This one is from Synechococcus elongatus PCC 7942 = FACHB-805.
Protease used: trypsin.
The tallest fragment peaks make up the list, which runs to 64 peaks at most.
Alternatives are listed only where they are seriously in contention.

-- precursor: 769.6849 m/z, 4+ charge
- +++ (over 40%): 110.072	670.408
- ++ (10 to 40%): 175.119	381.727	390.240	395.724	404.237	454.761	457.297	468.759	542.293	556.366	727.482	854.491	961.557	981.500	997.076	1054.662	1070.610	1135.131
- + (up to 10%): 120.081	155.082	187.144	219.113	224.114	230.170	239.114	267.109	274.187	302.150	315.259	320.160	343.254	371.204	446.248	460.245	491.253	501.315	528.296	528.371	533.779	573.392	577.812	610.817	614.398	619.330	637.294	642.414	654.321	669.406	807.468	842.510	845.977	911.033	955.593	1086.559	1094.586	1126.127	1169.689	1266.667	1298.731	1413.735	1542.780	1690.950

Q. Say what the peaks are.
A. y1 +R at 175.12; y2 +V at 274.19; y4 +LN at 501.32; y5 +L at 614.40; y6 +I at 727.48; y7 +D at 842.51; y8 +L at 955.59; y9 +V at 1054.66; y10 +D at 1169.69; y11 +E at 1298.73; y15++ at 854.49; y16++ +I at 911.03; y17++ +T at 961.56; y18++ +A at 997.08; y19++ +F at 1070.61; y20++ +E at 1135.13; b1 +[+229.1629]-I at 343.25; b3 +GG at 457.30; b4 +V at 556.37; b5 +N at 670.41; b6 +H at 807.47; b6++ at 404.24; b7++ +E at 468.76; b8++ +F at 542.29; b9++ +A at 577.81; y3-NH3 at 371.20; y15-NH3 at 1690.95; y15-NH3++ at 845.98; y20-H2O++ at 1126.13; b6-NH3++ at 395.72; b7-NH3++ at 460.25; b8-NH3++ at 533.78; b10-H2O++ at 619.33; a1 at 315.26; a4 at 528.37; a5 at 642.41; int(PG) at 155.08; int(FA) at 219.11; int(HE-CO) at 239.11; int(HE) at 267.11; int(FAT-H2O) at 302.15; int(FAT) at 320.16; int(PGVRED) at 654.32; immonium H at 110.07; immonium F at 120.08; cleaved tag at 230.17

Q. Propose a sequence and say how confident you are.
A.
- [+229.1629]-IGGVNHEFATIPGVREDVLDILLNVR | near certain